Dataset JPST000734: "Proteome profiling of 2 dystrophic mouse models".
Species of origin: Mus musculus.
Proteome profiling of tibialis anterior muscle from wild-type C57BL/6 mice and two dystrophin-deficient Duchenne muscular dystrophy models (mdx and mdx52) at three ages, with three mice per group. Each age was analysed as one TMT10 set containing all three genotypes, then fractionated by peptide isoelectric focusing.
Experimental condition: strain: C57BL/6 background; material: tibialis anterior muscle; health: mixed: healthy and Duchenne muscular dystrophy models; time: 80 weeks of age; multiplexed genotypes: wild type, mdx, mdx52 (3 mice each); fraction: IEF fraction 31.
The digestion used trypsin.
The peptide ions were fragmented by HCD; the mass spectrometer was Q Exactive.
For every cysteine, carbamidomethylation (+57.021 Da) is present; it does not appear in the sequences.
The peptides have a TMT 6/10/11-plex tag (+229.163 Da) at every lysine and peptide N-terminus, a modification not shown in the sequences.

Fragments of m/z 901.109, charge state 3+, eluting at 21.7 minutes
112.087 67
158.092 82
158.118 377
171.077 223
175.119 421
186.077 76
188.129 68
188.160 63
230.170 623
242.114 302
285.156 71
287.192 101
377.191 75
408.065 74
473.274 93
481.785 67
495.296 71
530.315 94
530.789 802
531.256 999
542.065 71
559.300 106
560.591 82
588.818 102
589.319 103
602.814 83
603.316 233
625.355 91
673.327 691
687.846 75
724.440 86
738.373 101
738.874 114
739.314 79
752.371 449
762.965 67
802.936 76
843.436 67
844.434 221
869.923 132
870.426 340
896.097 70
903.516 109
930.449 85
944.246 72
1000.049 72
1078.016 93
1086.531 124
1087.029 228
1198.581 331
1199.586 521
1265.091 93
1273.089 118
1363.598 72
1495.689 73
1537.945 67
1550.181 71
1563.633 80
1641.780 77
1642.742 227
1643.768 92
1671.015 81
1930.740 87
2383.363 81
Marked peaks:
| m/z | ion |
|---|---|
| 175.119 | y1 |
| 673.327 | y7 |
| 843.436 | y9 |
| 1198.581 | y13 |
| 287.192 | b1 |
| 531.256 | b3 |
| 473.274 | b5^2+ |
| 530.789 | b6^2+ |
| 559.300 | b7^2+ |
| 602.814 | b8^2+ |
| 687.846 | b10^2+ |
| 752.371 | b11^2+ |
| 1199.586 | b22^2+ |
| 158.092 | y1-17 |
| 171.077 | int. P(+15.99)G |
| 242.114 | int. P(+15.99)GA |
| 285.156 | int. NGL |
| 530.315 | int. DGK |
| 112.087 | Imm-R-17 |
| 230.170 | whole tag |
Rank 1: GEDGKDGSP(+15.99)GEP(+15.99)GANGLP(+15.99)GAAGER, fair
Neutral mass: 2700.305 Da